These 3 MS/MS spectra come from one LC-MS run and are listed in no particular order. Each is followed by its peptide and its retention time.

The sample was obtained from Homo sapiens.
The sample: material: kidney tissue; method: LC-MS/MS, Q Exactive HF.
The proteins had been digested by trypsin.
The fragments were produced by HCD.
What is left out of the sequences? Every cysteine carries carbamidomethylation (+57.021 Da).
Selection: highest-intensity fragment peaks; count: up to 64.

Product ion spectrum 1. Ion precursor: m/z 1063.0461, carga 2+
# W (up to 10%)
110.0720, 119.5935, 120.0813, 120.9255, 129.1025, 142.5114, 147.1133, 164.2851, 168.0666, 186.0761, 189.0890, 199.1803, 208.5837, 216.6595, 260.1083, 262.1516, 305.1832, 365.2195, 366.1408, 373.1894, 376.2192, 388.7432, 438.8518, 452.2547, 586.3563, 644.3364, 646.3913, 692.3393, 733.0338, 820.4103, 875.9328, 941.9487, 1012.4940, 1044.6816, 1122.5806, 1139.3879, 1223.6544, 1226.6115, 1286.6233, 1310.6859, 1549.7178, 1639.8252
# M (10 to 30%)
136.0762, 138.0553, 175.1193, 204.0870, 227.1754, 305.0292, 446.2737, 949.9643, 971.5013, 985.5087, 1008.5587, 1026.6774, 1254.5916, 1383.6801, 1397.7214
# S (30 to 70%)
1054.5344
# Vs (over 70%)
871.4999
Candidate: LLMQNQSSTNHPGASIALSR
Confidence: almost certain, 99%
Fragment annotation: 110.07 (H immonium); 175.12 (y1); 189.09 (int ST); 199.18 (a2); 227.18 (b2); 260.11 (int MQ); 262.15 (y2); 373.19 (int LMQ); 446.27 (y4); 646.39 (y6); 820.41 (y16++); 871.50 (y9); 875.93 (b17++); 949.96 (y18++); 1008.56 (y10); 1054.53 (p-NH3++); 1223.65 (y12); 1254.59 (b11); 1310.69 (y13); 1397.72 (y14); 1549.72 (b15-NH3); 1639.83 (y16)
RT: 46.0 min

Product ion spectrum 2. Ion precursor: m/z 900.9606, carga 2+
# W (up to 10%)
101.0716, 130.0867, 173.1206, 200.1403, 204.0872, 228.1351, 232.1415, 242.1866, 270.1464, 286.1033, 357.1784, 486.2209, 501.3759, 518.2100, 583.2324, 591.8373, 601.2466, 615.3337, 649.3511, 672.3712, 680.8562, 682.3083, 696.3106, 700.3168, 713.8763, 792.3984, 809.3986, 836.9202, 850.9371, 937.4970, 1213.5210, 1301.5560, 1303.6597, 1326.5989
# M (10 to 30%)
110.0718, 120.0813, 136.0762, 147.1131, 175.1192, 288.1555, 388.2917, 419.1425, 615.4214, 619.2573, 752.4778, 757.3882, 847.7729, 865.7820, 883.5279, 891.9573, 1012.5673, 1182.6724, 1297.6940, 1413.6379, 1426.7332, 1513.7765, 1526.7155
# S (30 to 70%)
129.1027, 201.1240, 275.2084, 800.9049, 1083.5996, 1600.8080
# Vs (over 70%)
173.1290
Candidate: TVSSEDVAEMHNILKK
Confidence: almost certain, 99%
Fragment annotation: 110.07 (H immonium); 129.10 (y1-H2O); 130.09 (y1-NH3); 147.11 (y1); 173.13 (a2); 200.14 (int NI-CO); 201.12 (b2); 228.14 (int NI); 242.19 (int LK); 270.15 (b3-H2O); 275.21 (y2); 288.16 (b3); 357.18 (b4-H2O); 388.29 (y3); 419.14 (int SSED); 486.22 (b5-H2O); 501.38 (y4); 591.84 (y10++); 601.25 (b6-H2O); 615.42 (y5); 619.26 (b6); 649.35 (y11++); 700.32 (b7-H2O); 713.88 (y12++); 752.48 (y6); 757.39 (y13++); 792.40 (y14-NH3++); 800.90 (y14++); 883.53 (y7); 891.96 (p-H2O++); 1012.57 (y8); 1083.60 (y9); 1182.67 (y10); 1297.69 (y11); 1413.64 (b13); 1426.73 (y12); 1513.78 (y13); 1526.72 (b14); 1600.81 (y14)
RT: 49.3 min

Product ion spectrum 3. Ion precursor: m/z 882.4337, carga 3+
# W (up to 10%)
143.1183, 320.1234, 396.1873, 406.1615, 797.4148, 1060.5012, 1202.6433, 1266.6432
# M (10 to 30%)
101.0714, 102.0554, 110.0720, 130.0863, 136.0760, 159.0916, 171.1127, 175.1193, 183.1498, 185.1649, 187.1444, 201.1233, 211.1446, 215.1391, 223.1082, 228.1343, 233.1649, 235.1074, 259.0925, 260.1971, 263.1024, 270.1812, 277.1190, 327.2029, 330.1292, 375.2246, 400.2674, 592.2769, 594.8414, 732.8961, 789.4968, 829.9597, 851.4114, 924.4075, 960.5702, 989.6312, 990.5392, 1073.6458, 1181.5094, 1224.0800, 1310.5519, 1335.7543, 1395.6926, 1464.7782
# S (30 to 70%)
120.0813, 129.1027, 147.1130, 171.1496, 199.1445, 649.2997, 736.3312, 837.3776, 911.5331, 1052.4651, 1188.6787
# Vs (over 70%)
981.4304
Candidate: VVAGVLHLGNIDFEEAGSTSGGCN[Deamidated]LK
Confidence: almost certain, 99%
Fragment annotation: 102.06 (E immonium); 110.07 (H immonium); 120.08 (F immonium); 129.10 (y1-H2O); 130.09 (y1-NH3); 143.12 (int VA-CO); 147.11 (y1); 171.11 (int VA); 171.15 (a2); 199.14 (b2); 228.13 (int NI); 235.11 (int DF-CO); 259.09 (int EE); 260.20 (y2); 263.10 (int DF); 270.18 (b3); 277.12 (int FE); 327.20 (b4); 330.13 (int EEA); 375.22 (y3); 406.16 (int FEE); 592.28 (y5); 594.84 (b12++); 649.30 (y6); 732.90 (b14++); 736.33 (y7); 789.50 (b8); 797.41 (b15++); 837.38 (y8); 924.41 (y9); 960.57 (b10); 981.43 (y10); 1052.47 (y11); 1073.65 (b11); 1181.51 (y12); 1188.68 (b12); 1224.08 (y24++); 1310.55 (y13); 1335.75 (b13); 1464.78 (b14)
RT: 77.1 min